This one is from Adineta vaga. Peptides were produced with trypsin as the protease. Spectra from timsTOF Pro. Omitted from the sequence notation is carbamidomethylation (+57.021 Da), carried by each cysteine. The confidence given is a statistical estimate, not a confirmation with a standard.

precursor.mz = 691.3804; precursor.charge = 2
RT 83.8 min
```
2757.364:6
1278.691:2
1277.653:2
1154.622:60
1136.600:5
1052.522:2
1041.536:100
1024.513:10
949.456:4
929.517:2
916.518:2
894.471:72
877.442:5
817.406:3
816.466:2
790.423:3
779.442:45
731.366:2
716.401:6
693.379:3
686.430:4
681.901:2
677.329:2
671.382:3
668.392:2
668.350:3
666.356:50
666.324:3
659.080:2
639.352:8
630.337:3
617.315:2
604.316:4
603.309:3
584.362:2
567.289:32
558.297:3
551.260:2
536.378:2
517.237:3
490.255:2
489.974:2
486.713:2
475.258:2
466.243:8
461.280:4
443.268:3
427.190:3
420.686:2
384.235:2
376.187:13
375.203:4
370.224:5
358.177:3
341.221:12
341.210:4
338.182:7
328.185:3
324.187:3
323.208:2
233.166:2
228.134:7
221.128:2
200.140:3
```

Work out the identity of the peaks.
y2 338.182, y3 466.243, y4 567.289, y5 666.356, y6 779.442, y7 894.471, y8 1041.536, y9 1154.622, b2 228.134, b3 341.221, b5 603.309, b6 716.401, b8 916.518, y7-NH3 877.442, y8-NH3 1024.513, y9-H2O 1136.600, b3-H2O 323.208, b3-NH3 324.187, a2 200.140, int. DIV 328.185, int. LFD 376.187, int. FDIV 475.258

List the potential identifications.
1. NILFDIVTQYR (prob. 0.99)